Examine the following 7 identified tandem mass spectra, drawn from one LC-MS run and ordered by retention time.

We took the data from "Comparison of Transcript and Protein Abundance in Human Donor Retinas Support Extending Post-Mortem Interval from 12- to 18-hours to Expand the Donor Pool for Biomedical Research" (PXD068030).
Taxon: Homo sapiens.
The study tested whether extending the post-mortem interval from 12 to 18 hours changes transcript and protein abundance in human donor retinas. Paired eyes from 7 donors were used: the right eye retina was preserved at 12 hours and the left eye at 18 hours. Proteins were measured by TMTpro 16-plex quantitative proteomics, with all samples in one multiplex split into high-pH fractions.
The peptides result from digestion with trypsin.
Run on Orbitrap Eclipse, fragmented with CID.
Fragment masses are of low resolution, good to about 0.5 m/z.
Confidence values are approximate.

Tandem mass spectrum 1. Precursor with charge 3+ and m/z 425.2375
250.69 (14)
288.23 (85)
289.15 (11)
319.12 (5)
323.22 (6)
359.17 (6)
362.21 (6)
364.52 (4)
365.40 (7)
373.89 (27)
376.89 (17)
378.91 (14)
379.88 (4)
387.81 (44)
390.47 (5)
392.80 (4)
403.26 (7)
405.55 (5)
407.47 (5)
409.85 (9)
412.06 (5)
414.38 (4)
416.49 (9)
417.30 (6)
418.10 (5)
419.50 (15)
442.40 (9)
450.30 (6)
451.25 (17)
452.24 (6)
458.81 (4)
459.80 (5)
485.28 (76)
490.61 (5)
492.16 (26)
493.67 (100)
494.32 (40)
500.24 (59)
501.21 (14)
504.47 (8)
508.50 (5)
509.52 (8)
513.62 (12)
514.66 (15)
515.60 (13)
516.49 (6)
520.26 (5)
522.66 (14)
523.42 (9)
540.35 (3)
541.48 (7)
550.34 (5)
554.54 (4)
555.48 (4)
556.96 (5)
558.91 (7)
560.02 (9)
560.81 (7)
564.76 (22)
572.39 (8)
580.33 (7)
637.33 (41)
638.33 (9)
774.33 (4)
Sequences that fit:
1. [TMTpro]-FANHPDLR: firm
Matched peaks: y4^2+ = 250.69; y2 = 288.23; b4-H2O^2+ = 378.91; b4^2+ = 387.81; precursor-H2O^3+ = 419.50; b6^2+ = 493.67; y4 = 500.24; y4 M+1 = 501.21; y5 or b3 = 637.33; b4 = 774.33

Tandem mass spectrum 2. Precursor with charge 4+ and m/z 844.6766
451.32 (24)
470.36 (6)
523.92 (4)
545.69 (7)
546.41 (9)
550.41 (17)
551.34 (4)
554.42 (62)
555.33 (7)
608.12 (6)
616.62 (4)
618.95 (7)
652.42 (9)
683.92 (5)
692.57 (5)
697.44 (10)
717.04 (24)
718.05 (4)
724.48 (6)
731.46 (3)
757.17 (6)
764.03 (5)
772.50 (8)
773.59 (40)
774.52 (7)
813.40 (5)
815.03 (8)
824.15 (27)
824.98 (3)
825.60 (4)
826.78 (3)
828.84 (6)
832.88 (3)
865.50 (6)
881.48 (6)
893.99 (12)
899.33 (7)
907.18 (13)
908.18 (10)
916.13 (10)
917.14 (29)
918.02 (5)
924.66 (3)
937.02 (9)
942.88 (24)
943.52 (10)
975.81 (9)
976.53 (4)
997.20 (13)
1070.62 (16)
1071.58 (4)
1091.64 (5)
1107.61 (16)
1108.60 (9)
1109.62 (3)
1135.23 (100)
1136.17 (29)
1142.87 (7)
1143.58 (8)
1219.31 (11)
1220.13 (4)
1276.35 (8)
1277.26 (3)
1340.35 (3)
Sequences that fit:
1. [TMTpro]-AYHEQLSVAEITN[Deamidated]AC[Carbamidomethyl]FEPANQM[Oxidation]VK[TMTpro]: good
Matched peaks: y1 = 451.32; y5^2+ = 470.36; b6^2+ = 523.92; y2 = 550.41; y2 M+1 = 551.34; y7^2+ = 554.42; y8^2+ = 618.95; b9^2+ = 652.42; y3 = 697.44; b10^2+ = 717.04; y10^2+ = 772.50; b11^2+ = 773.59; b12-H2O^2+ = 815.03; b12^2+ = 824.15; y4 = 825.60; y12^2+ = 865.50; b13^2+ = 881.48; y13-H2O^2+ = 907.18; y13^2+ = 916.13; b14^2+ = 917.14; b15^2+ = 997.20; b16^2+ = 1070.62; y7 = 1107.61; y7 M+1 = 1108.60; b17^2+ = 1135.23; b19^2+ = 1219.31; b20^2+ = 1276.35; b21^2+ = 1340.35

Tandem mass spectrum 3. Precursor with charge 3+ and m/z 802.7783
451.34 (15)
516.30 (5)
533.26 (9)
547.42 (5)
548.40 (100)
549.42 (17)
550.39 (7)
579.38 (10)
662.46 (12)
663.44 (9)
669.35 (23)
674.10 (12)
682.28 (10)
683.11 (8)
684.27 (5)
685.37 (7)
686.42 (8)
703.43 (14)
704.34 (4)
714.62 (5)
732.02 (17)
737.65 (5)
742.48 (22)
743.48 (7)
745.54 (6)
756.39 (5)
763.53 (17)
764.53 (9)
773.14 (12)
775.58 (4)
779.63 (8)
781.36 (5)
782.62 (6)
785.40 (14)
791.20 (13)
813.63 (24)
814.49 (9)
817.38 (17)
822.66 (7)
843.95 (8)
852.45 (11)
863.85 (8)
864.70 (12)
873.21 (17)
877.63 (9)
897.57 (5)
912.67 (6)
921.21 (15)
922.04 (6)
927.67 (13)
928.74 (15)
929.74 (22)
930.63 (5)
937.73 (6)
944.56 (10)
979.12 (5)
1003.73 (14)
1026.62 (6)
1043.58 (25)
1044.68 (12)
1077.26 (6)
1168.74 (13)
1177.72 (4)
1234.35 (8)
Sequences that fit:
1. FTANVGIQIVGDDLTVTNPK[TMTpro]: good
Matched peaks: y1 = 451.34; b5-NH3 = 516.30; b5 = 533.26; y2 = 548.40; y2 M+1 = 549.42; y3 = 662.46; y10^2+ = 682.28; b7-H2O = 685.37; b7-NH3 = 686.42; b7 = 703.43; b7 M+1 = 704.34; y11^2+ = 732.02; y4-H2O = 745.54; y4 = 763.53; y4 M+1 = 764.53; b15^2+ = 773.14; y12-H2O^2+ = 779.63; b16-H2O^2+ = 813.63; b16^2+ = 822.66; y13^2+ = 852.45; b17^2+ = 873.21; b18-H2O^2+ = 921.21; y15-H2O^2+ = 928.74; y15^2+ = 937.73; b9 = 944.56; b10-NH3 = 1026.62; b10 = 1043.58; b10 M+1 = 1044.68

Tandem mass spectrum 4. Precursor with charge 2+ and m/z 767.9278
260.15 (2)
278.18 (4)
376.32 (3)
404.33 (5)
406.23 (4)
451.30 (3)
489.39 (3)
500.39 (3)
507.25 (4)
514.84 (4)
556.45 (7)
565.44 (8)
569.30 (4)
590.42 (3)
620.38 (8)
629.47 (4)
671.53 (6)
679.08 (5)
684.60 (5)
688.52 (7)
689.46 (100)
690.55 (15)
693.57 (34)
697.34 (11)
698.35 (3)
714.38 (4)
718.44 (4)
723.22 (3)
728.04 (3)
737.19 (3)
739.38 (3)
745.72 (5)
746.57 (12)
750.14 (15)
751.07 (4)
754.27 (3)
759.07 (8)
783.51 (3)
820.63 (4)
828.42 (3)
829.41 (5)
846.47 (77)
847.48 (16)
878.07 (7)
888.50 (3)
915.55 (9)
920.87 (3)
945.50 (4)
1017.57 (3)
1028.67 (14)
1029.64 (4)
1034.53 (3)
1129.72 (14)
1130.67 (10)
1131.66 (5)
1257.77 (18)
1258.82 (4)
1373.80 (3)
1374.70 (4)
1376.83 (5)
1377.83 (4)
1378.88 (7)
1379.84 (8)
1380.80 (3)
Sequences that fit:
1. [TMTpro]-ALTVPELTQQM: firm
Matched peaks: y2-H2O = 260.15; y2 = 278.18; b1 = 376.32; y3 = 406.23; b2 = 489.39; y4 = 507.25; b3 = 590.42; y5 = 620.38; b4-H2O = 671.53; b4 = 689.46; b4 M+1 = 690.55; precursor-H2O^2+ = 759.07; y7-H2O = 828.42; y7-NH3 = 829.41; y7 = 846.47; y7 M+1 = 847.48; b6 = 915.55; y8 = 945.50; b7 = 1028.67; b7 M+1 = 1029.64; b8 = 1129.72; b8 M+1 = 1130.67; b9 = 1257.77; b9 M+1 = 1258.82

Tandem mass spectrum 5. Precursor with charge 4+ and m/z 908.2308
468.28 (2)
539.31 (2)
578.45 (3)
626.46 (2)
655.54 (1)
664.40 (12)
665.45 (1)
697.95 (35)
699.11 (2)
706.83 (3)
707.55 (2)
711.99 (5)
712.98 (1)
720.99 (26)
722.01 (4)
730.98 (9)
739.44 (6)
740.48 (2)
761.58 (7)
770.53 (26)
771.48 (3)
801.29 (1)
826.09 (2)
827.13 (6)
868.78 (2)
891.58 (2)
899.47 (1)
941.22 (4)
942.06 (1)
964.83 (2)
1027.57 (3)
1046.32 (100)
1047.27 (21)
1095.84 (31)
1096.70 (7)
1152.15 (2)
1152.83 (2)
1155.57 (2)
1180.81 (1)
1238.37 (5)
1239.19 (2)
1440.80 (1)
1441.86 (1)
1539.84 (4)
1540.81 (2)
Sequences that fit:
1. [TMTpro]-YASIC[Carbamidomethyl]QQN[Deamidated]GIVPIVEPEILPDGDHDLK[TMTpro]: good
Matched peaks: b1 = 468.28; b9^2+ = 664.40; y16^3+ = 697.95; b10^2+ = 720.99; y17^3+ = 730.98; b4 = 739.44; b4 M+1 = 740.48; b11^2+ = 770.53; y20^3+ = 826.09; y12^2+ = 827.13; y21^3+ = 868.78; y13^2+ = 891.58; y14^2+ = 941.22; b6 = 1027.57; y16^2+ = 1046.32; y17^2+ = 1095.84; y18^2+ = 1152.15; b7 = 1155.57; y20^2+ = 1238.37; b11 = 1539.84; b11 M+1 = 1540.81

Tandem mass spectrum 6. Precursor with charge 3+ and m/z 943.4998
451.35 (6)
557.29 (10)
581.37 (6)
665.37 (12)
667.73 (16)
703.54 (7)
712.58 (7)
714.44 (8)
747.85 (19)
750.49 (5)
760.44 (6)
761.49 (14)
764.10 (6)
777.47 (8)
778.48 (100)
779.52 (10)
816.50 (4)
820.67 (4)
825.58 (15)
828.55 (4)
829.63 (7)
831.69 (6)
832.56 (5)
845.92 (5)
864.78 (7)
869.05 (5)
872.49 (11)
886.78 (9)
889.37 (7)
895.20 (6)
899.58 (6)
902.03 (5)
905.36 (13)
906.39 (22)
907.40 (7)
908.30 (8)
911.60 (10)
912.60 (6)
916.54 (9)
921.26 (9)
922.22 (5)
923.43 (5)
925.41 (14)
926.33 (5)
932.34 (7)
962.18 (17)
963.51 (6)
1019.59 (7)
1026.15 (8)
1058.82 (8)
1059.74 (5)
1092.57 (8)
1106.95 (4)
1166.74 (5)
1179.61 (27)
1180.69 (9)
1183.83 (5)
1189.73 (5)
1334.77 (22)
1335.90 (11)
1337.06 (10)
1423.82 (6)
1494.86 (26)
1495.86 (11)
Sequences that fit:
1. [TMTpro]-N[Deamidated]EIVTETSPFAPAFLQPDDK[TMTpro]: good
Matched peaks: y1 = 451.35; b10^2+ = 712.58; b11^2+ = 747.85; y4-H2O = 760.44; b4 = 761.49; y4 = 778.48; y4 M+1 = 779.52; y12-H2O^2+ = 816.50; y12^2+ = 825.58; y13^2+ = 869.05; b14^2+ = 905.36; y5 = 906.39; y5 M+1 = 907.40; b15^2+ = 962.18; y6 = 1019.59; b7 = 1092.57; y7 = 1166.74; b8 = 1179.61; b8 M+1 = 1180.69; b19^2+ = 1189.73; y9 = 1334.77; y9 M+1 = 1335.90; b10 = 1423.82; b11 = 1494.86; b11 M+1 = 1495.86

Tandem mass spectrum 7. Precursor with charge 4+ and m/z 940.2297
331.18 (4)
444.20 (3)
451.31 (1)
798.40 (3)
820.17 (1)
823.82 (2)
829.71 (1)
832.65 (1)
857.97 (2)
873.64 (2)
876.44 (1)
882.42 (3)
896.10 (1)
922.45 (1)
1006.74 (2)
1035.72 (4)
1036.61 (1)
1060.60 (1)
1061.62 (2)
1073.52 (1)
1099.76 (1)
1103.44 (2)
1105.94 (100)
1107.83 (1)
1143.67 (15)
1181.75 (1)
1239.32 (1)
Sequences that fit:
1. C[Carbamidomethyl]GLLPISPEALSLGEVAYHDYHGILVDEEEK[TMTpro]: good
Matched peaks: b3 = 331.18; b4 = 444.20; y24^3+ = 1006.74; y27^3+ = 1105.94; b21^2+ = 1143.67